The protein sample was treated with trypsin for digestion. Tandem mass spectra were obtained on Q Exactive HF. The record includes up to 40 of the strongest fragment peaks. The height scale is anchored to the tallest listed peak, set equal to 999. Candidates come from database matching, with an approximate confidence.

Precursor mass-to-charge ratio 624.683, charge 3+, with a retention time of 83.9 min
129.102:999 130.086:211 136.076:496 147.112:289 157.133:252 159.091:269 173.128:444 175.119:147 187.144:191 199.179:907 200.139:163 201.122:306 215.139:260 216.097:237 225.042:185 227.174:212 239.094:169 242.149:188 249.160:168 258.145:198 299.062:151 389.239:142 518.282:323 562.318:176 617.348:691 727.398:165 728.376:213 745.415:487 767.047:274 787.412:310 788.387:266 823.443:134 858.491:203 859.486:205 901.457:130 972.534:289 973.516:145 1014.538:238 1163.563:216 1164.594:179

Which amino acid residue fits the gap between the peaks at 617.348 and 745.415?
The observed gap, 128.067, agrees with the residue mass of glutamine (Q), 128.059.

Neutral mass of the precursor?
Result 1871.027 Da; calc: (m/z − 1.00728) × 3.

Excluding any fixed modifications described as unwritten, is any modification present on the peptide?
None to report.

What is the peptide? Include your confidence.
LISKDTELNLQVEIEK
Conf.: 99%

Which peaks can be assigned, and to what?
129.10,y1-H2O
130.09,y1-NH3
147.11,y1
173.13,internal IS-CO
199.18,a2
201.12,internal IS
227.17,b2
242.15,internal LQ
258.15,y2-H2O
389.24,y3
518.28,y4
617.35,y5
727.40,y6-H2O
728.38,y6-NH3
745.42,y6
787.41,b7
823.44,y14++
858.49,y7
972.53,y8
1014.54,b9

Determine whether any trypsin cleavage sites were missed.
Cleavage did not occur after K4; the total is 1.

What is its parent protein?
Glycosyltransferase (BATR1942_14760, A0ABM5M178), residues 481 to 496.

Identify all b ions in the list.
b2, b7 and b9.

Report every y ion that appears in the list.
y1, y3, y4, y5, y6, y7, y8 and y14.